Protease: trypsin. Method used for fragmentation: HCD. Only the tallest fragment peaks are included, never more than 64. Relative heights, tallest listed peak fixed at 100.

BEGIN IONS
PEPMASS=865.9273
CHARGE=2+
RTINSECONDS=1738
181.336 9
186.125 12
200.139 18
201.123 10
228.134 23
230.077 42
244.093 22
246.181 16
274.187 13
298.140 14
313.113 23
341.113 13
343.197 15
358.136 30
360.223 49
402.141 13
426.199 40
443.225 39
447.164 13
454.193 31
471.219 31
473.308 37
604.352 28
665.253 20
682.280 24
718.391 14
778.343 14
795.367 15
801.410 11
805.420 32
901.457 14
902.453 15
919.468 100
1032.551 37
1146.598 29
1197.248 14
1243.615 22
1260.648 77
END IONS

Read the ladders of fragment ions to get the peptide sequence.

The precursor is at m/z 865.9273, its charge is 2+, and its neutral mass is 1729.840 Da.

The y ions, taken from the C-terminus, build up from water plus a proton (19.018):
y2 246.181: +227.163 = a mass that would fit K + V
y3 360.223: +114.042 = N
y4 473.308: +113.085 = L/I
y5 604.352: +131.044 = M
y6 718.391: +114.039 = N
y7 805.420: +87.029 = S
y8 919.468: +114.048 = N
y9 1032.551: +113.083 = L/I
y10 1146.598: +114.047 = N
y11 1260.648: +114.050 = N
Final y -> MH+: 470.20 = an unresolved gap

b-ion series, N-terminus onward, starting at 1.007 (a proton):
b(n) 244.093: +243.086 = a mass that would fit D + Q, or E + N, or G + W
b(n) 358.136: +114.043 = N
b(n) 471.219: +113.083 = L/I

That gives <gap 243.086>NLNNLNSNMLN<gap 227.163>; these steps do not settle the rest. L = Leu or Ile.

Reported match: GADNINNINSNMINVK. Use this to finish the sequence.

The gap of 243.086 is GAD, calculated 243.086.
The gap of 227.163 is VK, calculated 227.163.
The peptide's calculated mass is 1729.842 Da.

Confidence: 99%
Peak annotations: y2 +VK 246.181; y3 +N 360.223; y4 +I 473.308; y5 +M 604.352; y6 +N 718.391; y7 +S 805.420; y8 +N 919.468; y9 +I 1032.551; y10 +N 1146.598; y11 +N 1260.648; b3 +GAD 244.093; b4 +N 358.136; b5 +I 471.219; y3-NH3 343.197; y8-H2O 901.457; y11-NH3 1243.615; b4-NH3 341.113; b5-NH3 454.193; b7-NH3 682.280; b8-NH3 795.367; a5 443.225; internal NI-CO 200.139; internal NI 228.134; internal DN 230.077; internal NSNM 447.164; y8-H2O isotope 902.453